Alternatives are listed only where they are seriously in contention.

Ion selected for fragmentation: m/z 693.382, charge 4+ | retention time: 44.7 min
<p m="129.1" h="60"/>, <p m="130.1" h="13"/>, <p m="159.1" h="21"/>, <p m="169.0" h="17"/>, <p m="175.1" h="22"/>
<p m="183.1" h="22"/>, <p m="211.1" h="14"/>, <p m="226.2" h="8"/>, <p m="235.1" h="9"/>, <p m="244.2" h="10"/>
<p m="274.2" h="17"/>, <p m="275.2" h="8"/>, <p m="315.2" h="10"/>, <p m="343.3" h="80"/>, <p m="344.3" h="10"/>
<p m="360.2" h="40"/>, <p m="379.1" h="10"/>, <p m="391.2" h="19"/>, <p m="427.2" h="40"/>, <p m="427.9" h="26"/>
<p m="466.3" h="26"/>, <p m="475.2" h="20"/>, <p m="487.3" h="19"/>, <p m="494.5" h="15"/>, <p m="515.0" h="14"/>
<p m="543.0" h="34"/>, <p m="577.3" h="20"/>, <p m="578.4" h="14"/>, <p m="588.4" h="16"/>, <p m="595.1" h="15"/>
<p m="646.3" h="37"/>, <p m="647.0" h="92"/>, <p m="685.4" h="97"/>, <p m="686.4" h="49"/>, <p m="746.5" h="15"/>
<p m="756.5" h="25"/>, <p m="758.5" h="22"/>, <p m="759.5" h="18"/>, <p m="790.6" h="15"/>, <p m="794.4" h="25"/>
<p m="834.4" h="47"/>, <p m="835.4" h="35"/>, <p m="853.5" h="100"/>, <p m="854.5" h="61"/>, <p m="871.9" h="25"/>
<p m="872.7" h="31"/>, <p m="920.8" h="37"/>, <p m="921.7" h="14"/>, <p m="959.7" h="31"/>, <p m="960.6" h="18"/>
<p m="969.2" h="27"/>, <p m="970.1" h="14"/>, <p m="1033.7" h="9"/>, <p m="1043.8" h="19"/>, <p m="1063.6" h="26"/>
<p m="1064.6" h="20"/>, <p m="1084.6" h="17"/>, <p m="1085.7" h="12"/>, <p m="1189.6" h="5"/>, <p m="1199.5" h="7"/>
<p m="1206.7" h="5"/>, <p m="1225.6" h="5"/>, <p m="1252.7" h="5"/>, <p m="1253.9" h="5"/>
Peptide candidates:
1. FDKWQEPPPVKQVKPLPAPLDGQR: 0.99
Monoisotopic mass: 2769.4966 Da | Source protein: U4/U6 small nuclear ribonucleoprotein Prp31 (Prpf31, Q8CCF0) | Residues: 328-351 | Protein's organism: Mus musculus
Fragment assignments: 175.1 y1+; 360.2 y3+; 475.2 y4+; 588.4 y5+; 685.4 y6+; 756.5 y7+; 853.5 y8+; 427.2 y8++; 1063.6 y10+; 920.8 y17++; 969.2 y18++; 1033.7 y19++; 794.4 y21+++; 391.2 b3+; 577.3 b4+; 834.4 b6+; 466.3 b7++; 515.0 b8++; 494.5 b12+++; 790.6 b13++; 959.7 b16++; 1043.8 b18++; 1225.6 b22-H2O++; 235.1 a2+; 646.3 y12++ or y18+++; 159.1 immonium W; 686.4 y6+ isotope; 1064.6 y10+ isotope

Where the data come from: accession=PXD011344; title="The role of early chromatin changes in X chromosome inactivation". Species: Mus musculus. Conditions of this sample: strain: TX1072 female embryonic stem cell line or derived clone; material: embryonic stem cell nuclear extract; extract: anti-FLAG immunoprecipitation, on-bead digest. For digestion, trypsin was used. Data were collected with HCD fragmentation on Orbitrap Fusion. MS2 resolution: low (0.5 m/z tolerance).